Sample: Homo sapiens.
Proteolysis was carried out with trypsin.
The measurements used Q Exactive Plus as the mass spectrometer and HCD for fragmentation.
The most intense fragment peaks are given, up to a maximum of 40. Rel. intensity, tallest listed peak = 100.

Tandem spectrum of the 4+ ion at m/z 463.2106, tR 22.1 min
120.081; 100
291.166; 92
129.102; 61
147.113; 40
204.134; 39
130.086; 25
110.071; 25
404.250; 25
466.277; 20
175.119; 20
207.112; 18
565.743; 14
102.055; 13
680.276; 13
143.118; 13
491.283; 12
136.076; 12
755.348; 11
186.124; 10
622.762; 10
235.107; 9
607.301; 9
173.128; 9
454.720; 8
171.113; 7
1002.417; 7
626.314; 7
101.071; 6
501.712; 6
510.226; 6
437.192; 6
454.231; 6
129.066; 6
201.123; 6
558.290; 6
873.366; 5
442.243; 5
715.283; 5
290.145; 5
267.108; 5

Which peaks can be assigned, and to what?
147.11,y1 +K
204.13,y2 +G
291.17,y3 +S
404.25,y4 +I
491.28,y5 +S
235.11,b2 +FS
873.37,b7
437.19,b7++
1002.42,b8 +E
501.71,b8++
565.74,b9++ +Q
622.76,b10++ +N
680.28,b11++ +D
129.10,y1-H2O
130.09,y1-NH3
186.12,y2-H2O
715.28,b12-NH3++
207.11,a2
173.13,internal SI-CO
201.12,internal SI
267.11,internal EH
101.07,Imm-Q
102.06,Imm-E
110.07,Imm-H
120.08,Imm-F

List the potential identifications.
#1 FSDKEEHEQNDSISGK | 99%

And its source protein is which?
PHD finger protein 3 (PHF3, Q92576), residues 288 to 303.

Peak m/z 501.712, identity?
The peak at m/z 501.712 is the ion b8++, which here means the first 8 residues (FSDKEEHE), charge 2+.

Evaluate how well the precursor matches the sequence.
The error is +0.4 ppm, given a calculated m/z of 463.2104.

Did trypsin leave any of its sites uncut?
Cleavage did not occur after K4; the total is 1.